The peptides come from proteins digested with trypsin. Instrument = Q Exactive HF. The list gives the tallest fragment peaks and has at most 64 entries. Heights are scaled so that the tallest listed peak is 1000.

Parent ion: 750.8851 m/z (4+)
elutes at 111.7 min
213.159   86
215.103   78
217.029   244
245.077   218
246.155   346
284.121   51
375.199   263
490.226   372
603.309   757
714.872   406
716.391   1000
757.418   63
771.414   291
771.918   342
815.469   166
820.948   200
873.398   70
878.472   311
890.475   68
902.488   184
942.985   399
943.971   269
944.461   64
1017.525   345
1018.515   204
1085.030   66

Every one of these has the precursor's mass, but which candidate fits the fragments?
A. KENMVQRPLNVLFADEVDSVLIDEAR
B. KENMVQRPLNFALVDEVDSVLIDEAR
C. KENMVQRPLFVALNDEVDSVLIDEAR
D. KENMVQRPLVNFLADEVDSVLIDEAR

(B)
The number of matched b and y ions is 11 for A, 13 for B, 11 for C and 11 for D.

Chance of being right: 90%
Matched peaks: 213.16 = int. LV | 215.10 = int. VD | 245.08 = int. DE | 246.16 = y2+ | 375.20 = y3+ | 490.23 = y4+ | 603.31 = y5+ | 714.87 = b12++ | 716.39 = y6+ | 771.41 = b13++ | 771.92 = b13++ 13C | 815.47 = y7+ | 820.95 = b14++ | 878.47 = b15++ | 902.49 = y8+ | 942.99 = b16++ | 943.97 = y17-H2O++ | 944.46 = y17-NH3++ | 1017.53 = y9+ | 1085.03 = b19-NH3++